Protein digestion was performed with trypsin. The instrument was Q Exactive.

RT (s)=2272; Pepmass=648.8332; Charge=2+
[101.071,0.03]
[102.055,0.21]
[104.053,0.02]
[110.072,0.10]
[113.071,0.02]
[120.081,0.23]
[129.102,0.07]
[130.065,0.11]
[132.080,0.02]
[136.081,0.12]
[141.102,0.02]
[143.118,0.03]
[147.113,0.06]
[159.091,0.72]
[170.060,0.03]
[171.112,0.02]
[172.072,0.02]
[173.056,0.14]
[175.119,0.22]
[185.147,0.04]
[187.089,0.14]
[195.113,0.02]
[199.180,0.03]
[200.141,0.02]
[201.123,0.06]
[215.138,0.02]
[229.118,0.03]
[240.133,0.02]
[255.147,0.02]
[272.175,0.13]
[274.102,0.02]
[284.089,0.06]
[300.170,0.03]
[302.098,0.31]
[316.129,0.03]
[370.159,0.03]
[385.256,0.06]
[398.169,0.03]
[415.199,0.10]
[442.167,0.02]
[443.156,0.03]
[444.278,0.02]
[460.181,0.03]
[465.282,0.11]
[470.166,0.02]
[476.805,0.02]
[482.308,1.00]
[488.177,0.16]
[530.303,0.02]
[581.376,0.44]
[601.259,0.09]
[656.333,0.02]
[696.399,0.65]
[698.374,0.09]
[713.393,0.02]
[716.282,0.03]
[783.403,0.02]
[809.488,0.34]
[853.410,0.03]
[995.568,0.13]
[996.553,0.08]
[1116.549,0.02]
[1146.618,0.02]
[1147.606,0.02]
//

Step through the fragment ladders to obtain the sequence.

A precursor at m/z 648.8332 with charge 2+ means a neutral mass of 1295.652 Da.

y ions in order from the C-terminus, measured from water plus a proton (19.018):
y1 175.119: +156.101 = R
y3 385.256: +210.137 = perhaps L/I + P (order unknown)
y4 482.308: +97.052 = P
y5 581.376: +99.068 = V
y6 696.399: +115.023 = D
y7 809.488: +113.089 = L/I
y8 995.568: +186.080 = W
Between the last y ion and the whole peptide (MH+): 301.09 = perhaps D + W (order unknown)

b series read N-terminus first; origin at a proton (1.007):
b2 173.056: +172.049 = perhaps D + G (order unknown)
b3 302.098: +129.042 = E
b4 488.177: +186.079 = W
b5 601.259: +113.082 = L/I
b6 716.282: +115.023 = D

From these steps alone: (172.049 Da)EWLDVP(210.137 Da)R. L = Leu or Ile.

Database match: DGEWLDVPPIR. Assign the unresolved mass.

Gap 172.049 -> DG (172.048)
Gap 210.137 -> PI (210.137)
Calculated mass 1295.651 Da; observed 1295.652 Da.

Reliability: secure, 99%
Labelled peaks:
| m/z | ion |
|---|---|
| 102.055 | imm(E) |
| 159.091 | imm(W) |
| 173.056 | b2 |
| 175.119 | y1 |
| 195.113 | internal PP |
| 201.123 | internal LD-CO |
| 229.118 | internal LD |
| 272.175 | internal WL-CO |
| 274.102 | a3 |
| 284.089 | b3-H2O |
| 300.170 | internal WL |
| 302.098 | b3 |
| 316.129 | internal EW |
| 385.256 | y3 |
| 415.199 | internal WLD |
| 460.181 | a4 |
| 465.282 | y4-NH3 |
| 470.166 | b4-H2O |
| 482.308 | y4 |
| 488.177 | b4 |
| 581.376 | y5 |
| 601.259 | b5 |
| 696.399 | y6 |
| 716.282 | b6 |
| 809.488 | y7 |
| 995.568 | y8 |